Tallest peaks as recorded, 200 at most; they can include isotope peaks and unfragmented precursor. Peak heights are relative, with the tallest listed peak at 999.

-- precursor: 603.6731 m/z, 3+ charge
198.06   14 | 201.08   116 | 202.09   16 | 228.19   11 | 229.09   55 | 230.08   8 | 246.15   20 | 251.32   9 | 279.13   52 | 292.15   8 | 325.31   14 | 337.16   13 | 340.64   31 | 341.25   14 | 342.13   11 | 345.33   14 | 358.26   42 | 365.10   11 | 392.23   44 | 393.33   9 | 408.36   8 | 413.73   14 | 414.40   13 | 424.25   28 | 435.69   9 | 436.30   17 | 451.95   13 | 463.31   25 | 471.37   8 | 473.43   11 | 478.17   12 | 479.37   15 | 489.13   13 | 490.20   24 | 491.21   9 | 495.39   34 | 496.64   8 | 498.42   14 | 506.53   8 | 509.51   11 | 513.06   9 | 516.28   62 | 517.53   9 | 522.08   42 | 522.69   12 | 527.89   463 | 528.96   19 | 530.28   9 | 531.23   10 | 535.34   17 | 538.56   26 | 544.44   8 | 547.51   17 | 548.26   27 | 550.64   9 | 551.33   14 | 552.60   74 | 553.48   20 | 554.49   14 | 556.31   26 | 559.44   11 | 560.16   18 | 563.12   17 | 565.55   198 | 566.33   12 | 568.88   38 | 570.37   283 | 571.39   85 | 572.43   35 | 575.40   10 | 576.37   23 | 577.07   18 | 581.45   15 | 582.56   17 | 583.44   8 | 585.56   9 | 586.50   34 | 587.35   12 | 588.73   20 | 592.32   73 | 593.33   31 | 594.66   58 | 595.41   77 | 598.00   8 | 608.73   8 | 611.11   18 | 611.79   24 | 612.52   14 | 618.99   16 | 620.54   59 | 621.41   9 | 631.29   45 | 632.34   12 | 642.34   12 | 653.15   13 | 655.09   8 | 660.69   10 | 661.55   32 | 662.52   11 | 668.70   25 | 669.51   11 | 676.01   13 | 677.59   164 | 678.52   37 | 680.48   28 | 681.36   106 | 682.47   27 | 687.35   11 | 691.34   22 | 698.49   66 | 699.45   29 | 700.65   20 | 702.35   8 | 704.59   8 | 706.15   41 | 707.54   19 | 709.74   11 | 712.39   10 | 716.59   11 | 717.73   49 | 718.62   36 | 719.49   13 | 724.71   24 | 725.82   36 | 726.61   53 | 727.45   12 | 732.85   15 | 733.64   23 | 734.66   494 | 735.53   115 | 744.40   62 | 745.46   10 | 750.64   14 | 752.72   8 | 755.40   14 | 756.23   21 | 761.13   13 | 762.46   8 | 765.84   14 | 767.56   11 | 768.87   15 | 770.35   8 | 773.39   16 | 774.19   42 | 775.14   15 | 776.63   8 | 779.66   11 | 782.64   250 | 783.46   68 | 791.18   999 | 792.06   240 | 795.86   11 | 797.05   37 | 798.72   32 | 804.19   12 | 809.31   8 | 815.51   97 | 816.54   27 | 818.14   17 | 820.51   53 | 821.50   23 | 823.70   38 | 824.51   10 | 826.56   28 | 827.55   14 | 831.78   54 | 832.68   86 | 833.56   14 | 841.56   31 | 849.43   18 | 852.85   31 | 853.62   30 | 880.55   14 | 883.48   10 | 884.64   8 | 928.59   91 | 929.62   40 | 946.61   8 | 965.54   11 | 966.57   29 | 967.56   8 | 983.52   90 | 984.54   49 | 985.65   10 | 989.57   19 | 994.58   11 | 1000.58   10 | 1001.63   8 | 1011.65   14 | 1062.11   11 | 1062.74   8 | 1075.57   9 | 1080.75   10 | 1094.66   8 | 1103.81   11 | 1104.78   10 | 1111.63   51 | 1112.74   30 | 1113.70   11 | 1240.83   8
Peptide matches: {"DIINHLNYKQPQVVK": "99%"}
Chemical formula: C82H133N23O23
Bond coverage: 9 of 14
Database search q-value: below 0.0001
Taxon: Staphylococcus aureus
Observed mass: 1807.997 Da
Peak identities:
201.08,a2
246.15,y2
495.39,y8++
527.89,y13+++
556.31,b9++
565.55,y14+++
570.37,y5
571.39,y5 M+1
620.54,b10++
677.59,y11++
681.36,y6-NH3
682.47,y6-NH3 M+1
698.49,y6
699.45,y6 M+1
734.66,y12++
782.64,b13++
791.18,y13++
820.51,b7
821.50,b7 M+1
826.56,y7
827.55,y7 M+1
983.52,b8
984.54,b8 M+1
1111.63,b9
1112.74,b9 M+1

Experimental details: Species sampled: Staphylococcus aureus subsp. aureus str. Newman. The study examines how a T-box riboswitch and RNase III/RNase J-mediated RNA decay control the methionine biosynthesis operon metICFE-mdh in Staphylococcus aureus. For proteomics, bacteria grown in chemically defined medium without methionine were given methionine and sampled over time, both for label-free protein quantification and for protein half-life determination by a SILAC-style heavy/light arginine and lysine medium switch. Sample conditions: strain: Newman; material: cells; medium: chemically defined medium without methionine; treatment: methionine addition after methionine deprivation; dose: 10 mM methionine; time: 240 min after methionine addition; method: Orbitrap Elite, label-free. The proteins underwent trypsin digestion. Fragmentation mode: CID. The fragment scans are low resolution (about ±0.5 m/z).